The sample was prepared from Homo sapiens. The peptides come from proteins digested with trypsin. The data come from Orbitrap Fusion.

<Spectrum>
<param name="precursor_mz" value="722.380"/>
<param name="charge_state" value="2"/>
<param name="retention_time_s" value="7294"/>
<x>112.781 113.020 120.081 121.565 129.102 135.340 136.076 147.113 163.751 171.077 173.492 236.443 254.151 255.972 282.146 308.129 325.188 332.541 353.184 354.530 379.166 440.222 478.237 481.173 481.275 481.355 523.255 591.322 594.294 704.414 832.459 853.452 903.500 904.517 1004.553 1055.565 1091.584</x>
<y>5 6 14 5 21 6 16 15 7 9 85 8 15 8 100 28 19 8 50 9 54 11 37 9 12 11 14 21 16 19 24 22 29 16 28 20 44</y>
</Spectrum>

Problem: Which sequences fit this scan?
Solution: [Gln->pyro-Glu]-QVAASTAQLLVAC[Carboxymethyl]K
How sure: 0.99
Lower-ranked matches: none

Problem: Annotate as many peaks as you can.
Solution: 129.102: y1-18, 147.113: y1, 254.151: a3, 282.146: b3, 308.129: y2, 325.188: a4, 353.184: b4, 379.166: y3, 440.222: b5, 478.237: y4, 523.255: b6-18, 591.322: y5, 594.294: b7-18, 704.414: y6, 832.459: y7, 853.452: b9, 903.500: y8, 1004.553: y9, 1091.584: y10

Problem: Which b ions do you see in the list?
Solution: b3, b4, b5 and b9.